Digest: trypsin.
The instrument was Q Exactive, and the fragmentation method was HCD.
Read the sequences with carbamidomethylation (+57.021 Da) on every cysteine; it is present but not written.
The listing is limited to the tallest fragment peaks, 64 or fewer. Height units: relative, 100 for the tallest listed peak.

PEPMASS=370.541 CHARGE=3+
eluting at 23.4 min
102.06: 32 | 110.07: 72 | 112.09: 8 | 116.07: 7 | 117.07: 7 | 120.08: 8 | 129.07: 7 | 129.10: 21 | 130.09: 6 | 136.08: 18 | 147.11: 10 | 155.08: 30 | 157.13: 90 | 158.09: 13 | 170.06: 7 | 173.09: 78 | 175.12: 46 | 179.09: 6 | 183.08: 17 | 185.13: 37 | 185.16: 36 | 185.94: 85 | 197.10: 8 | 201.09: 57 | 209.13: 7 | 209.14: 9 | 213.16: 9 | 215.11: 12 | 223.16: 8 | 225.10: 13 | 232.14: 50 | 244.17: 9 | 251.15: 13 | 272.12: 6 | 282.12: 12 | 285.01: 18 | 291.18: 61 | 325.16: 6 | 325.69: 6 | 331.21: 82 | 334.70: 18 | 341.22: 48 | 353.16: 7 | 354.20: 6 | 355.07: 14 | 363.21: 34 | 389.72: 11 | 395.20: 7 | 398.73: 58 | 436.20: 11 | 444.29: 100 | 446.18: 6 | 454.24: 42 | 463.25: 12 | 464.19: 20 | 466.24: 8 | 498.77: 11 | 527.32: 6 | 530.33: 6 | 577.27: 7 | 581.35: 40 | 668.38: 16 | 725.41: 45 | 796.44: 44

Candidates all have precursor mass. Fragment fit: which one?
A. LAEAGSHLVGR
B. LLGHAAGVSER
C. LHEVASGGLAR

The answer is A.

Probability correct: 0.99
What each peak is: imm. E at 102.06, imm. H at 110.07, imm. R-NH3 at 112.09, internal AG at 129.07, a2 at 157.13, y1-NH3 at 158.09, internal AE-CO at 173.09, y1 at 175.12, internal AE-H2O at 183.08, b2 at 185.13, internal LV-CO at 185.16, internal SH-CO at 197.10, internal AE at 201.09, internal LV at 213.16, y2-NH3 at 215.11, internal HL-CO at 223.16, internal SH at 225.10, y2 at 232.14, internal HL at 251.15, internal AEA at 272.12, internal GSH at 282.12, y5²⁺ at 291.18, y6-H2O²⁺ at 325.69, y3 at 331.21, y6²⁺ at 334.70, internal AGSH at 353.16, y7-H2O²⁺ at 354.20, y7²⁺ at 363.21, y8-H2O²⁺ at 389.72, internal GSHL at 395.20, y8²⁺ at 398.73, y4 at 444.29, y9-H2O²⁺ at 454.24, y9²⁺ at 463.25, y10²⁺ at 498.77, y5 at 581.35, y6 at 668.38, y7 at 725.41, y8 at 796.44